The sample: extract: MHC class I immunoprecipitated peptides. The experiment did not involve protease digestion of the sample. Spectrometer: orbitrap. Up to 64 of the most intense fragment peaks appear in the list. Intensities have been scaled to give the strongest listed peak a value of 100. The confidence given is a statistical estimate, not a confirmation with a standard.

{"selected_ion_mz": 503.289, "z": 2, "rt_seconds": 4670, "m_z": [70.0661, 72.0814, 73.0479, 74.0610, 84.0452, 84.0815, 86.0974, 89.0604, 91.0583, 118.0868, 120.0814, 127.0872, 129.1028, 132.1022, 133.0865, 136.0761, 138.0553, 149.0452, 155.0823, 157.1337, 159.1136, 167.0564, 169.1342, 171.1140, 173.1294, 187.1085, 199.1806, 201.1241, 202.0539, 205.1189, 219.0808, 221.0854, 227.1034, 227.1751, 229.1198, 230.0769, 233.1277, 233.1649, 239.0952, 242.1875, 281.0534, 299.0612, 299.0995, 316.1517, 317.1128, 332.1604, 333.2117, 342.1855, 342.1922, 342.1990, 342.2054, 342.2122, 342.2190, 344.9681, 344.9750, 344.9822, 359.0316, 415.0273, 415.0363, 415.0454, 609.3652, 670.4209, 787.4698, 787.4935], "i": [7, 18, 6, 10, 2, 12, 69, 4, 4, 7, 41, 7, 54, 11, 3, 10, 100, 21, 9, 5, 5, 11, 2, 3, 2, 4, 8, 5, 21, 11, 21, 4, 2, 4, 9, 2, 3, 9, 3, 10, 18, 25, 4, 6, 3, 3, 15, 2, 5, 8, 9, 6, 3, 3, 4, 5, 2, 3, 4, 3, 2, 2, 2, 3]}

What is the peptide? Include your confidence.
  AM[Oxidation]LDLLKSV (confident)

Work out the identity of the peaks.
118.0868 is y(1), 205.1189 is y(2), 333.2117 is y(3), 787.4935 is y(7), 219.0808 is b(2), 332.1604 is b(3), 187.1085 is y(2)-H2O, 155.0823 is b(2)-CH4SO, 609.3652 is b(6)-CH4SO, 342.2054 is int LDL, 72.0814 is immonium V, 84.0815 is immonium K-NH3, 86.0974 is immonium L/I

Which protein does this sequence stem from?
Proto-oncogene DBL (MCF2, P10911), residues 664 to 672.

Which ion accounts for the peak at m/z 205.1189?
m/z 205.1189, ion y(2), the last 2 residues (SV), charge 1+.

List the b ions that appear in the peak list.
b2 and b3.

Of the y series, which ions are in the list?
y1, y2, y3 and y7.